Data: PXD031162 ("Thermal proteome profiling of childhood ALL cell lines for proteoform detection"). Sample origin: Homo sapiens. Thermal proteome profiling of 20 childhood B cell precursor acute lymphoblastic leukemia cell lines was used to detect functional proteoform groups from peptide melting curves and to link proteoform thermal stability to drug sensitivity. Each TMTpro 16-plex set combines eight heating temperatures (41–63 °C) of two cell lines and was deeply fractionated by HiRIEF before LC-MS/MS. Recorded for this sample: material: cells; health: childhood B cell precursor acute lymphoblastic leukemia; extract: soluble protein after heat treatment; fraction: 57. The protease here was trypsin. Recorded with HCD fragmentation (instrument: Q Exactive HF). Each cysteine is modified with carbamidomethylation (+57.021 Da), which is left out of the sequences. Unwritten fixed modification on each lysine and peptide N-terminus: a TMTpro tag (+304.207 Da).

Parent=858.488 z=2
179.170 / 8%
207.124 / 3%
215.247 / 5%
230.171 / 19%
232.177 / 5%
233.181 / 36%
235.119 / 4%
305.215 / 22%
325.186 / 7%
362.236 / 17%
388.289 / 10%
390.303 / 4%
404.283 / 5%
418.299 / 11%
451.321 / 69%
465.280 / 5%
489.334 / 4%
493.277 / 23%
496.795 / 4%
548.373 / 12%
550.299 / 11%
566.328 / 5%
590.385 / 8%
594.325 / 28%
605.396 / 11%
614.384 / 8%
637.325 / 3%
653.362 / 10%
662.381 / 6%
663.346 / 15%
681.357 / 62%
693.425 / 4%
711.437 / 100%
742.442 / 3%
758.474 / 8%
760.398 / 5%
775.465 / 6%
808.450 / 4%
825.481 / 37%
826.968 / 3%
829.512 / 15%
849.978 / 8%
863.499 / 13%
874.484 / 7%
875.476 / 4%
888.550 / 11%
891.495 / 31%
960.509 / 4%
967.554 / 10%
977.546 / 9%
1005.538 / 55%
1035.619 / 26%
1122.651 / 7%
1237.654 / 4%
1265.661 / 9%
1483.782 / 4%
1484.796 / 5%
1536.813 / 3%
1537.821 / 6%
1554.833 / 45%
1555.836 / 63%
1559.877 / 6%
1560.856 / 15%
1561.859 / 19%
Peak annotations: 305.215 = cleaved tag; 325.186 = PIN internal; 362.236 = b1; 451.321 = y1; 465.280 = a2; 493.277 = b2; 566.328 = a3; 594.325 = b3; 614.384 = y2; 653.362 = a4; 663.346 = b4-H2O; 681.357 = b4; 693.425 = y3-H2O; 711.437 = y3; 760.398 = b5-H2O; 808.450 = y4-NH3; 825.481 = y4; 849.978 = parent-NH3^2+; 863.499 = a6; 891.495 = b6; 977.546 = a7; 1005.538 = b7; 1035.619 = y6; 1122.651 = y7; 1237.654 = a9; 1265.661 = b9
What it could be:
1. GMTSPINPYK [99%]
Modifications: only the fixed ones | Elemental formula: C65[13C]14H128N14[15N]4O21S | Cleavages seen: 8 of 9 | Neutral mass: 1714.961 Da | Order taken from the database: P5-I6